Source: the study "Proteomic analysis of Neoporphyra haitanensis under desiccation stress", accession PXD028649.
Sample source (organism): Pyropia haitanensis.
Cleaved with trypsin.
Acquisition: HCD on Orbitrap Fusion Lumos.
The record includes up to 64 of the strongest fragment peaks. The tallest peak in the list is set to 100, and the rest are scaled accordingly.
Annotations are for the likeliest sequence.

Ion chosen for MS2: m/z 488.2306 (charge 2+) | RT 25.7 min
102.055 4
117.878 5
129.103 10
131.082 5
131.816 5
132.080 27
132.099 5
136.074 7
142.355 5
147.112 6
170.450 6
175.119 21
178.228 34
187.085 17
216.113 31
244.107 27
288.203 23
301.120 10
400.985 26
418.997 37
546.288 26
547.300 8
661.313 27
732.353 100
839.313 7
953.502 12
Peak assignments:
175.12 → y1 +R
288.20 → y2 +L
546.29 → y4 +EE
661.31 → y5 +D
732.35 → y6 +A
244.11 → b2 +GW
216.11 → a2
102.06 → Imm-E
Suggested sequence: GWADEELR
Estimated probability: 0.99
PTMs: none
Calculated monoisotopic mass: 974.4458 Da
Error: +0.9 ppm
Share of listed intensity explained: 53%
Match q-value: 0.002
Protein match: Uncharacterized protein (I4F81_004209, A0ACC3BVT0)
Observed mass: 974.447 Da
Order taken from the database: G1-W2